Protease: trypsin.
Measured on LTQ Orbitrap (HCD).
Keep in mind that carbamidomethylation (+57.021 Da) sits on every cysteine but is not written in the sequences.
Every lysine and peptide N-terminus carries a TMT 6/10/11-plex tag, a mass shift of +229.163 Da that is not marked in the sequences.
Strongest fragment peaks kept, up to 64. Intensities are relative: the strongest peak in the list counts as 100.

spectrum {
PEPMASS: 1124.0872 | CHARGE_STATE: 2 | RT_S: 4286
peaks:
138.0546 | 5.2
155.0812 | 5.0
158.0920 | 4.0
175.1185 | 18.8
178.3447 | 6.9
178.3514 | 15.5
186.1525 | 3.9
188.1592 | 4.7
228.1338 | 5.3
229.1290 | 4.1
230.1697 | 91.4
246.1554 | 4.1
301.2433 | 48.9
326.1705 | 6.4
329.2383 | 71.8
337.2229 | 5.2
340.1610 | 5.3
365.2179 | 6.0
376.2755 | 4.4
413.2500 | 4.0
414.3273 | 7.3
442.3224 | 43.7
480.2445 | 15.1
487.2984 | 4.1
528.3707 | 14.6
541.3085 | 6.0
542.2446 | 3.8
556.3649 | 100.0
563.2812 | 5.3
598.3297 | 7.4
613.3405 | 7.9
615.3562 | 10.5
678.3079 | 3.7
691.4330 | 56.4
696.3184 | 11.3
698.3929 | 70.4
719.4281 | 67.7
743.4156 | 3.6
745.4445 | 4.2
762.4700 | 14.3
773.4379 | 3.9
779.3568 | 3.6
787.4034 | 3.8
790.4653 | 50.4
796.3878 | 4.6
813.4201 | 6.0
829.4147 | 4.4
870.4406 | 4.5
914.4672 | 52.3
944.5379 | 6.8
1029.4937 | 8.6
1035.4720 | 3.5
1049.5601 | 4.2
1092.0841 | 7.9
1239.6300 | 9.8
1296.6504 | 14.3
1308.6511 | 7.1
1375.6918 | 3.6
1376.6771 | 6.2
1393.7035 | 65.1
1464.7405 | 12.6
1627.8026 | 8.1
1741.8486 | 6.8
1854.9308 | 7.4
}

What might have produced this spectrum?
VLNYAPGPLDTDM[Oxidation]QQLAR (near certain)

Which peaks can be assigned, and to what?
155.0812 = internal-PG | 158.0920 = y1-NH3 | 175.1185 = y1 | 228.1338 = internal-LN | 229.1290 = y2-NH3 | 230.1697 = cleaved tag | 246.1554 = y2 | 301.2433 = a1 | 326.1705 = internal-PLD | 329.2383 = b1 | 365.2179 = internal-PGPL | 414.3273 = a2 | 442.3224 = b2 | 480.2445 = internal-PGPLD | 487.2984 = y4 | 528.3707 = a3 | 542.2446 = internal-PLDTD | 556.3649 = b3 | 598.3297 = y5-NH3 | 615.3562 = y5 | 691.4330 = a4 | 698.3929 = y6-CH4SO | 719.4281 = b4 | 762.4700 = a5 | 773.4379 = b5-NH3 | 790.4653 = b5 | 813.4201 = y7-CH4SO | 914.4672 = y8-CH4SO | 944.5379 = b7 | 1029.4937 = y9-CH4SO | 1092.0841 = prec-CH4SO++ | 1239.6300 = y11-CH4SO | 1296.6504 = y12-CH4SO | 1393.7035 = y13-CH4SO | 1464.7405 = y14-CH4SO | 1627.8026 = y15-CH4SO | 1741.8486 = y16-CH4SO | 1854.9308 = y17-CH4SO